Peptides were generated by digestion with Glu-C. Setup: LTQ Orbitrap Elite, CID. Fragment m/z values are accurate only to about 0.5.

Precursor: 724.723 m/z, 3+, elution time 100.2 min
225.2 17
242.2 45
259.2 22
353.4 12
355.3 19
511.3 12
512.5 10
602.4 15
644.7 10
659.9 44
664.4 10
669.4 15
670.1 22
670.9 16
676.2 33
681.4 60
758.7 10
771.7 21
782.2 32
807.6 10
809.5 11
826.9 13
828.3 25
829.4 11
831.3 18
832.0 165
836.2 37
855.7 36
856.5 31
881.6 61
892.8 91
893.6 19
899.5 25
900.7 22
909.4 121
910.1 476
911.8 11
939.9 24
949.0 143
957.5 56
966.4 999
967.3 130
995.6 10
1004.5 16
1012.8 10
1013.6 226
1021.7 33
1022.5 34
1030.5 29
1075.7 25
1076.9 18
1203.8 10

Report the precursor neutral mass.
2171.147 Da, obtained as 3 × (m/z − 1.00728).

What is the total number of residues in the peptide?
The peptide is 19 residues long.

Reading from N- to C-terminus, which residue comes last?
E = glutamate.

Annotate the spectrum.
[(1075.7, "y9"), (659.9, "y11 2+ +DK"), (782.2, "y13 2+ +ED"), (909.4, "y16 2+ +GVV"), (966.4, "y17 2+ +I"), (1030.5, "y18 2+ +Q"), (242.2, "b2 +LQ"), (855.7, "b15 2+"), (949.0, "b17 2+ +SV"), (259.2, "y2-H2O"), (1076.9, "y9 isotope")]

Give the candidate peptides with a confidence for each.
LQIGVVEDDKPFRVLSVEE (0.99)

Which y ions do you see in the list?
y9, y11, y13, y16, y17 and y18.